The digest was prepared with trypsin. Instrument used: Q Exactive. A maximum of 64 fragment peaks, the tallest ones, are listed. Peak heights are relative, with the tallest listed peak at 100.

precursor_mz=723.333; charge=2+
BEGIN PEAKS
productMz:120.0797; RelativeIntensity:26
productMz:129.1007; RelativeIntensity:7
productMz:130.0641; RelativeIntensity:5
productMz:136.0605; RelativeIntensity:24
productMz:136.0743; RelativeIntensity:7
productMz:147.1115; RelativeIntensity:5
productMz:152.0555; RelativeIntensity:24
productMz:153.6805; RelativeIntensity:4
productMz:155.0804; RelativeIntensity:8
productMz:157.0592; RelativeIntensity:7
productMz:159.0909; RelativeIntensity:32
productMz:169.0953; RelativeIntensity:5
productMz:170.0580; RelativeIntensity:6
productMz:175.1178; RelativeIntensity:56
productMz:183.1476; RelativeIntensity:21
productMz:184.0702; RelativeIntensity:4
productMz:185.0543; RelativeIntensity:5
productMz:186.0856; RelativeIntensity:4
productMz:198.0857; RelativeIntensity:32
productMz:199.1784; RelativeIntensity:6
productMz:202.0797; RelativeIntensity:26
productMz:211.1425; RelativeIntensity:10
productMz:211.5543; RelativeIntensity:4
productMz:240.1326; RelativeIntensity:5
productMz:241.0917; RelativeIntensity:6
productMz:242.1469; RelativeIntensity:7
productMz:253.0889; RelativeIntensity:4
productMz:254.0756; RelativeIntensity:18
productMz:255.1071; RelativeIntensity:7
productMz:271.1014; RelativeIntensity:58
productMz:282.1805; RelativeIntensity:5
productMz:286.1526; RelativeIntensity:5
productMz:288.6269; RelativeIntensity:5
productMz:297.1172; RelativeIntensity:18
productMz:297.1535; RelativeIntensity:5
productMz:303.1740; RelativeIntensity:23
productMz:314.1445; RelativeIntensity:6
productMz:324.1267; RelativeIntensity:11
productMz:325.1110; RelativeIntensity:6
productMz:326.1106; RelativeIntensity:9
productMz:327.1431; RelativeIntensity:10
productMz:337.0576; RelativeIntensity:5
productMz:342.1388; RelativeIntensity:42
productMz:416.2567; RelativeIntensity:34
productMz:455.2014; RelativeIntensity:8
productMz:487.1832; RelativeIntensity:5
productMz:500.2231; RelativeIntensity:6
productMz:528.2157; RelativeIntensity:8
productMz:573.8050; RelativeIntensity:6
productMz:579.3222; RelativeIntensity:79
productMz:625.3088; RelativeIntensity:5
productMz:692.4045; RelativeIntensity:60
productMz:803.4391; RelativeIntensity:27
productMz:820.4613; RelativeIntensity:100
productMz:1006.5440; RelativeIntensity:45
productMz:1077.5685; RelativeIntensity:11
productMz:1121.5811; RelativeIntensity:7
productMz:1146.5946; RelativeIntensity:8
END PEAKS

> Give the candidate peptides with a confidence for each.
SNS[Phospho]AWQIYLQR
Chance of being right: 99%

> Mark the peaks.
136.0743 imm Y; 159.0909 imm W; 175.1178 y1; 184.0702 b2-H2O; 185.0543 b2-NH3; 202.0797 b2; 242.1469 int(QI); 271.1014 b3-H3PO4; 286.1526 y2-NH3; 303.1740 y2; 342.1388 b4-H3PO4; 416.2567 y3; 528.2157 b5-H3PO4; 573.8050 y9-H3PO4++; 579.3222 y4; 692.4045 y5; 803.4391 y6-NH3; 820.4613 y6; 1006.5440 y7; 1077.5685 y8; 1146.5946 y9-H3PO4